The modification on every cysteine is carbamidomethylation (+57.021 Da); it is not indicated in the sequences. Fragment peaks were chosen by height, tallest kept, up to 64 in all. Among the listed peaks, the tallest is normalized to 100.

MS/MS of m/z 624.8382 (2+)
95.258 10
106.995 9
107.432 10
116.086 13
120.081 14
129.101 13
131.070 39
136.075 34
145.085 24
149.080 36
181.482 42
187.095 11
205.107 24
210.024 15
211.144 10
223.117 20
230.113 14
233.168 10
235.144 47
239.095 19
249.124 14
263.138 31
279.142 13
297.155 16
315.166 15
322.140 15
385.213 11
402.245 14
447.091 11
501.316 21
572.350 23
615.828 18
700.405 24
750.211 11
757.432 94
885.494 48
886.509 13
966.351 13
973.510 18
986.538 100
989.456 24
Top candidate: VYTQGQAVLNR (prob. 99%)
Formula: C54H89N17O17; Calculated monoisotopic mass: 1247.6622 Da; Mass error: -0.3 ppm; Source protein: Aminopeptidase B (RNPEP, Q9H4A4); Protein positions: 166-176; Organism: Homo sapiens; Measured neutral mass: 1247.662 Da; Order not fixed by the main ion series: V1-Y2, L9-R11
Peak annotations: 402.25 (y3), 501.32 (y4), 572.35 (y5), 700.41 (y6), 757.43 (y7), 885.49 (y8), 986.54 (y9), 263.14 (b2), 385.21 (y3-NH3), 235.14 (a2), 615.83 (prec-H2O^2), 230.11 (internal-TQ), 136.08 (imm(Y))

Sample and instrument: The analysed material came from Homo sapiens. The protease used was trypsin. The experiment used Orbitrap Eclipse as its mass spectrometer.